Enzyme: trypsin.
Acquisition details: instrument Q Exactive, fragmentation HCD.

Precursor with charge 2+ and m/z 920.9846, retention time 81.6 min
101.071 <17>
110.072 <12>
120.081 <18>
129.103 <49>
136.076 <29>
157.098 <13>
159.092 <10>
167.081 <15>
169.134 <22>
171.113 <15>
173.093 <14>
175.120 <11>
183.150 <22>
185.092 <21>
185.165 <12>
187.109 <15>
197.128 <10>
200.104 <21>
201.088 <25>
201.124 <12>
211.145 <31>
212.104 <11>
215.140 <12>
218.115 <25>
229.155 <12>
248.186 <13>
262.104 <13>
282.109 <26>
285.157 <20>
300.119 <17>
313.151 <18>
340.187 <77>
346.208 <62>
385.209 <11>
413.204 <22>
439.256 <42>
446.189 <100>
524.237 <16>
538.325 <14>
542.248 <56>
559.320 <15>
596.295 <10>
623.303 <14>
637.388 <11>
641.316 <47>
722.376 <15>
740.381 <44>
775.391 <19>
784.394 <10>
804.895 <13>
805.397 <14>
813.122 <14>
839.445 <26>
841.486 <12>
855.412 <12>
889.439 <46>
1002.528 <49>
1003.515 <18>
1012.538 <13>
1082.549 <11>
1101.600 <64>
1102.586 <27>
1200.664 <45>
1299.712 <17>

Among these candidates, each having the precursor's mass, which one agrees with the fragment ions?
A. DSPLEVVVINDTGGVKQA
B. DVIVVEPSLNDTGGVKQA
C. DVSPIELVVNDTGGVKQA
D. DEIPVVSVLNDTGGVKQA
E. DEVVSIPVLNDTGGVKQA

A = DSPLEVVVINDTGGVKQA. Matches (b and y ions) = 15 for A, 7 for B, 7 for C, 9 for D and 9 for E.

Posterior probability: 99%
Peaks accounted for:
internal PLE: 340.187
y11: 1101.600
y3: 346.208
b5: 542.248
y10: 1002.528
internal GV-CO: 129.103
b6: 641.316
y9: 889.439
y12: 1200.664
b7: 740.381
internal PLEV: 439.256
internal PL: 211.145
b8: 839.445
b3-H2O: 282.109
y2-NH3: 201.088
y2: 218.115
b4: 413.204
internal PL-CO: 183.150
y2-H2O: 200.104
internal SP: 185.092
y8: 775.391
b3: 300.119
Imm-Q: 101.071
y13: 1299.712
b5-H2O: 524.237
internal SP-H2O: 167.081
y6: 559.320
b7-H2O: 722.376
b6-H2O: 623.303
internal PLEVV: 538.325
internal GV: 157.098
a4: 385.209
internal PLEVVV: 637.388